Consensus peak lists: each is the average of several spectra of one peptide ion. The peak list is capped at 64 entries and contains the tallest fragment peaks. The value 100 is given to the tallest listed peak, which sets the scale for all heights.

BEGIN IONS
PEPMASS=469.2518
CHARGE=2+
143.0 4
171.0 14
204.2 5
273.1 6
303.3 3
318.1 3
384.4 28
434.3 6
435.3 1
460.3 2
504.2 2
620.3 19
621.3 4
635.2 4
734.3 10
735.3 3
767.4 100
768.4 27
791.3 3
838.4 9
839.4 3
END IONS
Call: VAFWMVGK 99%
Chemical formula: C46H68N10O9S; Calculated monoisotopic mass: 936.4891 Da; Bonds covered: 7 of 7; Order taken from the database: none
Annotated peaks:
204.2 → y2
303.3 → y3
434.3 → y4
620.3 → y5
767.4 → y6
384.4 → y6²⁺
838.4 → y7
171.0 → b2
318.1 → b3
504.2 → b4
635.2 → b5
734.3 → b6
791.3 → b7
143.0 → a2
460.3 → p-H2O²⁺
435.3 → y4 M+1
621.3 → y5 M+1
735.3 → b6 M+1
768.4 → y6 M+1
839.4 → y7 M+1

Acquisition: Species of origin: Gallus gallus. Tandem mass spectra were obtained by CID. Expect fragment mass errors of up to 0.5 m/z.